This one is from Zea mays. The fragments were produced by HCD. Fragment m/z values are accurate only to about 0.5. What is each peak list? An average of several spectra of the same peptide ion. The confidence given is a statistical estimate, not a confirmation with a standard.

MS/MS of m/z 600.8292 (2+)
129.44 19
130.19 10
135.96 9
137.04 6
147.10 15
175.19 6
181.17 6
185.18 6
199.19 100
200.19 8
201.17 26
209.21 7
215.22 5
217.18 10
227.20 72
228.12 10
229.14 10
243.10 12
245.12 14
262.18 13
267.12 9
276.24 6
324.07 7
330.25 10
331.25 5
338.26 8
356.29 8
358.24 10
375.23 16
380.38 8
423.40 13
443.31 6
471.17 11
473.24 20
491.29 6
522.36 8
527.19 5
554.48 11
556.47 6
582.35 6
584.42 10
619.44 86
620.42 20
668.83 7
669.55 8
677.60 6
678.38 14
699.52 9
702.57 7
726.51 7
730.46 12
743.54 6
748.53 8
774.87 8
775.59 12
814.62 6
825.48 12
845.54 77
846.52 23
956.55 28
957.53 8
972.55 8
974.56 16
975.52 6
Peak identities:
y1-NH3	130.19
y1	147.10
a2	199.19
b2-H2O	209.21
b2	227.20
y2-NH3	245.12
y2	262.18
b3-H2O	338.26
b3	356.29
y3-NH3	358.24
y3	375.23
y7++	423.40
y4	522.36
b5	582.35
y5	619.44
y5 iso1	620.42
y6-H2O	730.46
y6	748.53
y7	845.54
y7 iso1	846.52
y8-H2O	956.55
y8	974.56
y8 iso1	975.52
First choice: LLEPEPFLDK
P(correct): 99%
Modifications: none
Theoretical neutral mass: 1199.6438 Da
Share of listed intensity explained: 61%
Cleavages seen: 8 of 9